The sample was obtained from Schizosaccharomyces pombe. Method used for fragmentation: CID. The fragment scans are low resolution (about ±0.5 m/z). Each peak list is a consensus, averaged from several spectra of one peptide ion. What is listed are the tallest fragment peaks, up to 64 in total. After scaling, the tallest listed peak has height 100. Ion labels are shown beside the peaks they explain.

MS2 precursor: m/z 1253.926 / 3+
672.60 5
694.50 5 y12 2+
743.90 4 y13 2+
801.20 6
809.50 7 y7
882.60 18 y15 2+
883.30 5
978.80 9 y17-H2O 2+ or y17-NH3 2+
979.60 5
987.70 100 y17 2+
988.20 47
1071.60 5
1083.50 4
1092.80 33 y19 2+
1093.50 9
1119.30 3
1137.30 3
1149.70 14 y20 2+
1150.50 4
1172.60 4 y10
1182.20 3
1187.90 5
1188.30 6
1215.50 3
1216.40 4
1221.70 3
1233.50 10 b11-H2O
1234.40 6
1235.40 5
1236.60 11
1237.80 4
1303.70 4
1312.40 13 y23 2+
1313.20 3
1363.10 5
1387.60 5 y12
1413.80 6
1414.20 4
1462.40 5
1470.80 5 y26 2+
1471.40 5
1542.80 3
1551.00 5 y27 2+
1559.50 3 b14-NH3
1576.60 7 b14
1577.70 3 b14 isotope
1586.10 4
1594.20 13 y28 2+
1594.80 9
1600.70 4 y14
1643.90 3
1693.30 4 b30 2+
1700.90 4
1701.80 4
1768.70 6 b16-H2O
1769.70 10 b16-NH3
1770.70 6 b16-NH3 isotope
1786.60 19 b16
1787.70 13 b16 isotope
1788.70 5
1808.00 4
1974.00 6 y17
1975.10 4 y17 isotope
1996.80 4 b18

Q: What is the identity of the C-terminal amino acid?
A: Lysine, symbol K.

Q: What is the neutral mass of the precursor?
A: Taking the proton mass 1.00728 off the m/z and then multiplying by 3 gives 3758.756 Da.

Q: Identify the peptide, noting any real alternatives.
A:
1) VVC[+57.0215]DVSC[+57.0215]DTTNPNNPIPIYNVNTTFDHPTVEVK (almost certain)

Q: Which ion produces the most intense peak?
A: Ion y17 2+ is the peak at m/z 987.70: the last 17 residues (PIYNVNTTFDHPTVEVK), charge 2+.

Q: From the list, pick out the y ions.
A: y7, y10, y12, y13, y14, y15, y17, y19, y20, y23, y26, y27 and y28.